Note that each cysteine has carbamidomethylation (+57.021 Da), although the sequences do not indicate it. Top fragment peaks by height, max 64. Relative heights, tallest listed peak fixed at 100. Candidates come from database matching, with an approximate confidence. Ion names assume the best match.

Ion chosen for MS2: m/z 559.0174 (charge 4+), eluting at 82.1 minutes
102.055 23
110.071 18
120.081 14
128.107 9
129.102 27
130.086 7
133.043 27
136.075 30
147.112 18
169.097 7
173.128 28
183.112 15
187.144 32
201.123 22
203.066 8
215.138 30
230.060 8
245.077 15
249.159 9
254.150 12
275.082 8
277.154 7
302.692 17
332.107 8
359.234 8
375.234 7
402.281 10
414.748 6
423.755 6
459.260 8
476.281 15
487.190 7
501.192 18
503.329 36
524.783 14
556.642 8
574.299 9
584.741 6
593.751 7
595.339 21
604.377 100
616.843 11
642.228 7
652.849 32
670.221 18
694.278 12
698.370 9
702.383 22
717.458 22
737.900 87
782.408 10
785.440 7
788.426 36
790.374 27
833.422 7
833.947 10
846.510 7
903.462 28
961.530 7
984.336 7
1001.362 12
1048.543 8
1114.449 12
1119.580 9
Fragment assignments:
- 147.112: y(1) +K
- 402.281: y(3) +VR
- 503.329: y(4) +T
- 604.377: y(5) +T
- 302.692: y(5)++
- 717.458: y(6) +I
- 359.234: y(6)++
- 846.510: y(7) +E
- 423.755: y(7)++
- 961.530: y(8) +D
- 1048.543: y(9) +S
- 524.783: y(9)++
- 1119.580: y(10) +A
- 616.843: y(11)++ +L
- 698.370: y(12)++ +Y
- 782.408: y(14)++ +PA
- 275.082: b(2) +CN
- 670.221: b(5) +EEH
- 1001.362: b(8) +PAY
- 501.192: b(8)++
- 1114.449: b(9) +L
- 694.278: b(12)++ +ASD
- 129.102: y(1)-H2O
- 130.086: y(1)-NH3
- 414.748: y(7)-H2O++
- 984.336: b(8)-NH3
- 584.741: b(10)-NH3++
- 133.043: a(1)
- 642.228: a(5)
- 169.097: int. PA
- 173.128: int. TV-CO
- 183.112: int. TV-H2O
- 187.144: int. IT-CO
- 201.123: int. TV
- 203.066: int. SD
- 215.138: int. IT
- 245.077: int. DE
- 249.159: int. YL-CO
- 277.154: int. YL
- 332.107: int. SDE
- 102.055: imm E
- 110.071: imm H
- 136.075: imm Y
Peptide call: CNEEHPAYLASDEITTVRK
Confidence: secure, 99%
Mods: only the fixed ones
Molecular formula: C94H149N27O34S
Monoisotopic mass: 2232.0481 Da
Mass error: -3.4 ppm
Explained intensity: 65%
Source protein: Dynamin-like GTPase OPA1, mitochondrial (OPA1, O60313)
Observed mass: 2232.040 Da

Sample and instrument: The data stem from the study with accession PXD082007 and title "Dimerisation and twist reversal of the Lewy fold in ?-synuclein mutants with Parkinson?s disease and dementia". Derived from Homo sapiens. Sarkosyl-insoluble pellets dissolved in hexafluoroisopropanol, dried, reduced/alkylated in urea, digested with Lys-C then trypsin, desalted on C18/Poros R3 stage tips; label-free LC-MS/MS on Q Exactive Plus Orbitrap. The sample: material: brain; extract: sarkosyl-insoluble fraction; method: label-free LC-MS/MS, Q Exactive Plus. Proteolytic enzyme: trypsin. Dissociation method: HCD.